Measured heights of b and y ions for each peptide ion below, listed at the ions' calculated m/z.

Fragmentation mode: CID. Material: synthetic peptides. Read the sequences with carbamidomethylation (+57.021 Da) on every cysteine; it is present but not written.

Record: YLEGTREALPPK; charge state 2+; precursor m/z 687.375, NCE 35
	1033.531(100) b(9)
	341.218(40) y(3)
	484.780(7) y(9)(2+)
	244.166(6) y(2)
	920.447(5) b(8)
	549.301(4) y(10)(2+)
	614.322(4) b(11)(2+)
	968.552(4) y(9)
	1097.595(4) y(10)
	1130.584(4) b(10)
	517.269(3) b(9)(2+)
	565.796(3) b(10)(2+)
	654.382(3) y(6)
	849.410(3) b(7)
	454.302(2) y(4)
	525.340(2) y(5)
	605.843(2) y(11)(2+)
	1227.637(2) b(11)
	277.155(1) b(2)

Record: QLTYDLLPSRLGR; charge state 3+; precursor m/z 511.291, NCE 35
	343.198(100) b(3)
	456.293(88) y(8)(2+)
	645.862(75) y(11)(2+)
	399.751(50) y(7)(2+)
	595.338(50) y(10)(2+)

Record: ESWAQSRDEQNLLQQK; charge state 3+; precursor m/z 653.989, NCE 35
	679.855(100) y(11)(2+)
	779.403(63) y(13)(2+)
	743.441(61) y(6)
	516.314(58) y(4)
	872.442(37) y(14)(2+)
	403.230(21) y(3)
	636.339(21) y(10)(2+)
	629.398(17) y(5)
	722.826(10) b(12)(2+)
	871.500(9) y(7)
	907.427(7) b(15)(2+)
	609.263(6) b(10)(2+)
	843.398(6) b(14)(2+)
	275.171(5) y(2)
	436.253(5) y(7)(2+)
	474.198(3) b(4)
	545.233(3) b(9)(2+)
	558.288(3) y(9)(2+)
	602.257(3) b(5)
	372.224(2) y(6)(2+)
	666.284(2) b(11)(2+)
	915.958(2) y(15)(2+)
	1115.569(2) y(9)
	315.203(1) y(5)(2+)
	500.775(1) y(8)(2+)
	1089.460(1) b(9)

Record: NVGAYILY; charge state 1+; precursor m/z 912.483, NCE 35
	731.409(100) b(7)
	618.325(69) b(6)
	505.241(15) b(5)
	571.313(5) y(4)
	699.371(5) y(6)
	342.177(3) b(4)
	798.440(3) y(7)
	295.165(2) y(2)

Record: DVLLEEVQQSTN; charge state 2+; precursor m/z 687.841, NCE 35
	798.424(100) b(7)
	577.258(75) y(5)
	805.369(72) y(7)
	570.313(55) b(5)
	676.326(47) y(6)
	1054.542(36) b(9)
	926.483(31) b(8)
	934.411(27) y(8)
	699.356(26) b(6)
	449.199(24) y(4)
	328.187(19) b(3)
	441.271(19) b(4)
	1242.621(18) b(11)
	1047.495(16) y(9)
	1141.573(14) b(10)
	321.140(11) y(3)
	234.108(5) y(2)
	215.103(4) b(2)
	1160.579(2) y(10)

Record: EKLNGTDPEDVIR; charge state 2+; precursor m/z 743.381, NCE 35
	728.394(100) y(6)
	758.368(31) b(7)
	1115.533(27) y(10)
	1001.490(23) y(9)
	1228.617(22) y(11)
	843.421(17) y(7)
	387.271(14) y(3)
	678.859(10) y(12)(2+)
	1099.490(10) b(10)
	371.229(9) b(3)
	944.468(9) y(8)
	502.298(6) y(4)
	485.272(3) b(4)
	501.249(3) y(9)(2+)
	984.463(3) b(9)
	1311.643(3) b(12)
	258.145(2) b(2)
	288.203(2) y(2)
	614.812(2) y(11)(2+)
	643.341(2) b(6)
	422.214(1) y(7)(2+)
	542.293(1) b(5)